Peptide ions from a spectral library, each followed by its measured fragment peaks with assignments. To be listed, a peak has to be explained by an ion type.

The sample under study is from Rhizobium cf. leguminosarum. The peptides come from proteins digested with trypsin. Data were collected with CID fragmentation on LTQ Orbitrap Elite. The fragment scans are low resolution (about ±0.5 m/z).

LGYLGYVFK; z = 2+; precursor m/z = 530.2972
170.85, 6 b_2+
277.00, 4 y_2-NH3+
293.99, 8 y_2+
334.01, 38 b_3+
393.04, 5 y_3+
419.15, 23 a_4+
445.09, 31 y_7++
447.04, 21 b_4+
504.09, 6 b_5+
521.18, 7 precursor-H2O++
556.18, 10 y_4+
613.20, 100 y_5+
614.20, 23 y_5+ isotope
726.36, 43 y_6+
727.34, 14 y_6+ isotope
766.31, 6 b_7+
889.39, 37 y_7+
890.31, 16 y_7+ isotope
913.32, 6 b_8+
946.43, 24 y_8+
947.43, 9 y_8+ isotope
Assignment confidence: high, 99%

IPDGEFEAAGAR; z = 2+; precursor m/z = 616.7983
302.99, 4 y_3+
325.99, 4 b_3+
445.16, 8 y_5+
512.15, 5 b_5+
551.09, 6 y_11-H2O++
560.17, 100 y_11++
574.16, 10 y_6+
607.71, 16 precursor-H2O++
721.21, 16 y_7+
722.28, 5 y_7+ isotope
907.27, 9 y_9+
908.34, 5 y_9+ isotope
1022.36, 17 y_10+
1023.29, 9 y_10+ isotope
1119.37, 6 y_11+
Assignment confidence: high, 99%

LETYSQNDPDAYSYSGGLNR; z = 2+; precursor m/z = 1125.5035
516.09, 9 y_5+
603.18, 26 y_6+
766.18, 20 y_7+
853.26, 54 y_8+
854.21, 19 y_8+ isotope
872.40, 7 y_16++
933.21, 10 b_8-H2O+
951.26, 26 b_8+
952.35, 7 b_8+ isotope
953.83, 10 y_17++
1004.34, 13 y_18++
1016.23, 38 y_9+
1017.32, 12 y_9+ isotope
1087.37, 20 y_10+
1088.31, 9 y_10+ isotope
1216.47, 7 b_11-H2O+
1234.36, 11 b_11+
1299.46, 100 y_12+
1300.46, 57 y_12+ isotope
1380.41, 10 b_12-NH3+
1397.40, 17 b_12+
1398.37, 10 b_12+ isotope
1414.55, 31 y_13+
1415.47, 15 y_13+ isotope
1528.61, 26 y_14+
1529.48, 13 y_14+ isotope
1647.54, 10 b_14+
1656.70, 7 y_15+
1743.66, 12 y_16+
1744.58, 16 y_16+ isotope
Assignment confidence: high, 99%